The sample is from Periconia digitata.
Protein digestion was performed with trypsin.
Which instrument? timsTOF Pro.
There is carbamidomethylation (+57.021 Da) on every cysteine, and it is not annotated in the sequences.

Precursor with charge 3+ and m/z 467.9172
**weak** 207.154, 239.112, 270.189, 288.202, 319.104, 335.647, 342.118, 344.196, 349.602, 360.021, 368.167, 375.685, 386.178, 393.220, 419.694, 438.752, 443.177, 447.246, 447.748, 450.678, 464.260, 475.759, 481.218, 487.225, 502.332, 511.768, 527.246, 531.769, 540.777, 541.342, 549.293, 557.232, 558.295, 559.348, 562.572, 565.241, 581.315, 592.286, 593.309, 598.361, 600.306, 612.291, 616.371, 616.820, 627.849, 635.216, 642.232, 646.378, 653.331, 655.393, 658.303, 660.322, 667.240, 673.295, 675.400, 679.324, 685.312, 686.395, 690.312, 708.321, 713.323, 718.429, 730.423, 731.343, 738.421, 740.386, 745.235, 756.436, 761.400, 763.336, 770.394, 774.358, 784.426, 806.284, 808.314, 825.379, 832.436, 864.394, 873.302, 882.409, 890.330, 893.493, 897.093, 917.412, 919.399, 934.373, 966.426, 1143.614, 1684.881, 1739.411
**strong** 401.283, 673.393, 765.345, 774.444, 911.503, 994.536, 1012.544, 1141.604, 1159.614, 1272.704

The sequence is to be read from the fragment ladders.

The precursor's neutral mass is 1400.730 Da, given m/z 467.9172 and charge 3+.

The y ladder begins at 19.018 (water plus a proton) and is read from the C-terminus:
y2 288.202: +269.184 = possibly L/I + R
y3 401.283: +113.081 = L/I
y4 502.332: +101.049 = T
y5 559.348: +57.016 = G
y6 616.371: +57.023 = G
y7 673.393: +57.022 = G
y8 774.444: +101.051 = T
y9 911.503: +137.059 = H
y10 1012.544: +101.041 = T
y11 1159.614: +147.070 = F
y12 1272.704: +113.090 = L/I
Whole peptide (MH+) minus the last y ion: 129.03 = E

Reading, N- to C-terminus: ELFTHTGGGTL(269.184 Da) (unresolved stretches are given as masses). L is written for L/I.

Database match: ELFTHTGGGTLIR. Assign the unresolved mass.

269.184 Da is IR, whose residues add up to 269.185.
Whole peptide: calculated 1400.741 Da, measured 1400.730.

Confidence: firm
Ions assigned: 239.112 (int TH), 270.189 (y2-H2O), 288.202 (y2), 368.167 (int FTH-H2O), 386.178 (int FTH), 401.283 (y3), 447.246 (y9-H2O^2), 447.748 (y9-NH3^2), 487.225 (int FTHT), 502.332 (y4), 541.342 (y5-H2O), 559.348 (y5), 598.361 (y6-H2O), 616.371 (y6), 627.849 (y12-H2O^2), 655.393 (y7-H2O), 673.393 (y7), 756.436 (y8-H2O), 774.444 (y8), 825.379 (b8-H2O), 882.409 (b9-H2O), 893.493 (y9-H2O), 911.503 (y9), 994.536 (y10-H2O), 1012.544 (y10), 1141.604 (y11-H2O), 1159.614 (y11), 1272.704 (y12)